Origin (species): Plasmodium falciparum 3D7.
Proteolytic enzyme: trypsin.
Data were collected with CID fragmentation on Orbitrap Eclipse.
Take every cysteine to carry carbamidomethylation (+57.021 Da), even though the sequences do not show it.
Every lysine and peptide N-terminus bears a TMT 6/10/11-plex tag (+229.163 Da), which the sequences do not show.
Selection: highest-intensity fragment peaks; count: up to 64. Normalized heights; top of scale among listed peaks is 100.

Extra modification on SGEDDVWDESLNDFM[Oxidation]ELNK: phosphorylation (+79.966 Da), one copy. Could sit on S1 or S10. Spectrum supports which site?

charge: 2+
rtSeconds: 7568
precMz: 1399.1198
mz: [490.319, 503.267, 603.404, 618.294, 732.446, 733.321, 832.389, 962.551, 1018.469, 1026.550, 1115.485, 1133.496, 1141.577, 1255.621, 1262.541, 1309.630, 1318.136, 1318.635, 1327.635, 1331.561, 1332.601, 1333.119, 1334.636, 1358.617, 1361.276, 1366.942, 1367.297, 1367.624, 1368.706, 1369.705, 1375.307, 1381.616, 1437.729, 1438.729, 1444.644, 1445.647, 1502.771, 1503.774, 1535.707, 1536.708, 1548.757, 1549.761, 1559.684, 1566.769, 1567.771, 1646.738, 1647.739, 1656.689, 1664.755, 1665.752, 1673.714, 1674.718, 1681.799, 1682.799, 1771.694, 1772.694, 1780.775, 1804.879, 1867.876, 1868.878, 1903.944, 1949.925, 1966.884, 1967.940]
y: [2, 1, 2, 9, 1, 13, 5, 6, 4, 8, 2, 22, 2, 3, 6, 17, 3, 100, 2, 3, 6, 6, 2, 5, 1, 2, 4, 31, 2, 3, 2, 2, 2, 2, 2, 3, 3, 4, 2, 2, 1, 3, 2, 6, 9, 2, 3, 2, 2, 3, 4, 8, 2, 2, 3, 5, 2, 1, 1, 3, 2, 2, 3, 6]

Assigned site S10: SGEDDVWDES[Phospho]LNDFM[Oxidation]ELNK. Ion evidence (b4 at 618.294, b5 at 733.321 and b8 at 1133.496) fits S10, not S1.

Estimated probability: 99%
Assigned peaks: 1133.496 b8, 733.321 b5, 1567.771 y11-H3PO4 isotope, 618.294 b4, 1026.550 y6, 1674.718 b13-H3PO4 isotope, 1262.541 b9, 962.551 y6-CH4SO, 1566.769 y11-H3PO4, 832.389 b6, 1772.694 b13 isotope, 1673.714 b13-H3PO4, 1018.469 b7, 1331.561 b10-H3PO4, 1647.739 y11-H2O isotope, 1771.694 b13, 1868.878 y13-H3PO4 isotope, 1445.647 b11-H3PO4 isotope, 1369.705 y9 isotope, 1665.752 y11 isotope, 1255.621 y8, 1646.738 y11-H2O, 1438.729 y10-H3PO4 isotope, 1682.799 y12-H3PO4 isotope, 1444.644 b11-H3PO4, 1368.706 y9, 1681.799 y12-H3PO4, 603.404 y3, 1437.729 y10-H3PO4, 1536.708 y10 isotope, 1535.707 y10, 1664.755 y11, 1141.577 y7, 1115.485 b8-H2O, 490.319 y2, 503.267 b3, 1867.876 y13-H3PO4, 732.446 y4